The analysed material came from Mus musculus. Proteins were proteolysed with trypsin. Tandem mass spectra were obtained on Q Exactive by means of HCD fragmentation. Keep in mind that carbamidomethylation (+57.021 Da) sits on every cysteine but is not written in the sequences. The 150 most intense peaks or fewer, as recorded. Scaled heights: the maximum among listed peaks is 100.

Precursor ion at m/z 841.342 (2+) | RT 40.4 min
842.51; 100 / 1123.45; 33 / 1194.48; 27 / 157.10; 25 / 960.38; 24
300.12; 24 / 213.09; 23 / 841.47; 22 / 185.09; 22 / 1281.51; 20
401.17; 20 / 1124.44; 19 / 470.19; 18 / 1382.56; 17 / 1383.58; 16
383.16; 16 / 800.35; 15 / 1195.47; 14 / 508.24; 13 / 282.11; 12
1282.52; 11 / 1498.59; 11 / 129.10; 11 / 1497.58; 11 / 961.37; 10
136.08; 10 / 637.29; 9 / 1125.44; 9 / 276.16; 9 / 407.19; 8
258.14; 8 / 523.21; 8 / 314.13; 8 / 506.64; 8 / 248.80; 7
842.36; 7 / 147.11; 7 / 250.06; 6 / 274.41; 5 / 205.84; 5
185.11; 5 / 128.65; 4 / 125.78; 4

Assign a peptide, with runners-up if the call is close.
SPDTSAYCYETMEK
ID confidence: high, 99%

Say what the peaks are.
1123.45 y8+, 1194.48 y9+, 157.10 a2+, 960.38 y7+, 300.12 b3+, 213.09 internal-PD, 185.09 b2+, 1281.51 y10+, 401.17 b4+, 1124.44 y8+ iso1, 470.19 b5-H2O+, 1382.56 y11+, 383.16 b4-H2O+, 800.35 y6+, 508.24 y4+, 282.11 b3-H2O+, 1282.52 y10+ iso1, 1498.59 y12+ iso1, 129.10 y1-H2O+, 1497.58 y12+, 136.08 imm Y, 637.29 y5+, 1125.44 y8+ iso2, 276.16 y2+, 407.19 y3+, 258.14 y2-H2O+, 314.13 internal-PDT, 147.11 y1+